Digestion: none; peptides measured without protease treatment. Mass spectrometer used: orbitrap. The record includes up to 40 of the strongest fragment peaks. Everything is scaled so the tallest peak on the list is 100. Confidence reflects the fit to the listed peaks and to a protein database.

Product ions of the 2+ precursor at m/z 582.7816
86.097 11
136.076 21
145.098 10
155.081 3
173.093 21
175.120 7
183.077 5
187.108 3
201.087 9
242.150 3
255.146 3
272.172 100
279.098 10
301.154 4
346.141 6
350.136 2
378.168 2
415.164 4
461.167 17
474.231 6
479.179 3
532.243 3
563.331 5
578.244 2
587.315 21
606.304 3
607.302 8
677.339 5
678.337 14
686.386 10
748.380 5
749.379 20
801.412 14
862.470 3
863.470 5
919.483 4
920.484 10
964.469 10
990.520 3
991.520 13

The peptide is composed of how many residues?
Residues: 10.

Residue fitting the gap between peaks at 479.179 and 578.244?
The match is valine (V): gap 99.065, residue mass 99.068.

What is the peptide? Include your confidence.
EAYDVLSDPR
Assignment confidence: confident

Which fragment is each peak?
y1 175.120 | y2 272.172 | y4 474.231 | y5 587.315 | y6 686.386 | y7 801.412 | y8 964.469 | b2 201.087 | b4 479.179 | b5 578.244 | y2-NH3 255.146 | b2-H2O 183.077 | b3-H2O 346.141 | b4-H2O 461.167 | a2 173.093 | internal YD 279.098 | internal AYD 350.136 | internal YDV 378.168 | immonium L/I 86.097 | immonium Y 136.076

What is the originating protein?
DnaJ homolog subfamily B member 1 (DNAJB1, P25685), residues 50 to 59.

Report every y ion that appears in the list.
y1, y2, y4, y5, y6, y7 and y8.

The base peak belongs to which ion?
The identity of the m/z 272.172 peak is y2: the last 2 residues (PR), charge 1+.